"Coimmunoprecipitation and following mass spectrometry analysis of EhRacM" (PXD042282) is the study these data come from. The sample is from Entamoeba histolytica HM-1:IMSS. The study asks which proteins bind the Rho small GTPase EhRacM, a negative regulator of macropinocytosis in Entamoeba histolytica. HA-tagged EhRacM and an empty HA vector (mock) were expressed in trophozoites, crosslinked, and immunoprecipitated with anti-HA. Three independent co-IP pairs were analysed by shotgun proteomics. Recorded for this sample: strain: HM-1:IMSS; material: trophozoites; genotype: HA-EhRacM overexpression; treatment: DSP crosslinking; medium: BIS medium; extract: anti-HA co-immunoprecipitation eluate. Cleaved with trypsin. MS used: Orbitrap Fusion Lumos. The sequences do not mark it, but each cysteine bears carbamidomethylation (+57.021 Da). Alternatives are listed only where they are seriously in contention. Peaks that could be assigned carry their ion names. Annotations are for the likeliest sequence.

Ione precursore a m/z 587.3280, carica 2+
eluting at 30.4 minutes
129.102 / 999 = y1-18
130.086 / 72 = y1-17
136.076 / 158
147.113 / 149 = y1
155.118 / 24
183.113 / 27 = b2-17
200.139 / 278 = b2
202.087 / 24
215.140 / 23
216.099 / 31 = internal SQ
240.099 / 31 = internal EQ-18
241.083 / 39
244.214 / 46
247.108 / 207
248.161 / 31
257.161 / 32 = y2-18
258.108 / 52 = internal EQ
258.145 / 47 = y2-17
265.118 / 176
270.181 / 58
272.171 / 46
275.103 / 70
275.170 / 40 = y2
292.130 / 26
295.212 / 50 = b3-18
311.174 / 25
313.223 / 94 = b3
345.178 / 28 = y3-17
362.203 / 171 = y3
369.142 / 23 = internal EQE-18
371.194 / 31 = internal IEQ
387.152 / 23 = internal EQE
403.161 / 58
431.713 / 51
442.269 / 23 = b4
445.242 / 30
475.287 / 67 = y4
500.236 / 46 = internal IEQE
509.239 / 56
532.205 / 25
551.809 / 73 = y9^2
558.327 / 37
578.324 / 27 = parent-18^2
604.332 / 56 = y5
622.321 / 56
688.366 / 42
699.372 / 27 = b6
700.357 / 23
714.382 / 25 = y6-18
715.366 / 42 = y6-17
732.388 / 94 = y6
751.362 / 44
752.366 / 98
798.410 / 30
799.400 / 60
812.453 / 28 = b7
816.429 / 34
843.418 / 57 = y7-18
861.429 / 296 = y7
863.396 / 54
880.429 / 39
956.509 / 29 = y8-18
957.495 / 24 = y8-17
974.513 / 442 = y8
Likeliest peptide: AKIEQELSQK
Confidence: confident, 99%
Could also be: none
Modified residues: none | Formula: C50H88N14O18 | Theoretical neutral mass: 1172.6401 Da | Mass error: +1.1 ppm | Matched intensity: 68% | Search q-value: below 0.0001 | From protein: 14-3-3 protein 2 (EHI_098280, P42649) | Position in protein: 87-96 | Observed mass: 1172.641 Da